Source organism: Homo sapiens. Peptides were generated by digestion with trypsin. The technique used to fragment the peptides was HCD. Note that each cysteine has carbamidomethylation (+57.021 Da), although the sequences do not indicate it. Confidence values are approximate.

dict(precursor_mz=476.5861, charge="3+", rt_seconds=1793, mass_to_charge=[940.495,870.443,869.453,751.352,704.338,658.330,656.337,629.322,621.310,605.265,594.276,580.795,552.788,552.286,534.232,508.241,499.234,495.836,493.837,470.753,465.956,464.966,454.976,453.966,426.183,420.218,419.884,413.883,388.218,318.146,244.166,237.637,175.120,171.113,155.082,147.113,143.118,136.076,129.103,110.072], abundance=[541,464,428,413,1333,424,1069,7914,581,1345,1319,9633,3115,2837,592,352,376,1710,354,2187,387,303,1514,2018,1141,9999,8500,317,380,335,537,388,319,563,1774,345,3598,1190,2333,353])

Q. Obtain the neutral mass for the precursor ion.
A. The m/z less the proton mass (1.00728), all multiplied by 3, is 1426.736 Da.

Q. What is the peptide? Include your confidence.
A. GLPGYAGRPGNSGPK
Reliability: high, 99%

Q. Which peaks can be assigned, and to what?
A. y1 (147.11) | y2 (244.17) | y4 (388.22) | y7 (656.34) | y10 (940.50) | y10(2+) (470.75) | y11(2+) (552.29) | y12(2+) (580.80) | y13(2+) (629.32) | y13(3+) (419.88) | b2 (171.11) | y1-H2O (129.10) | a2 (143.12) | int PG (155.08) | int PGY (318.15) | immonium Y (136.08) | y13(3+) M+1 (420.22) | y11(2+) M+1 (552.79)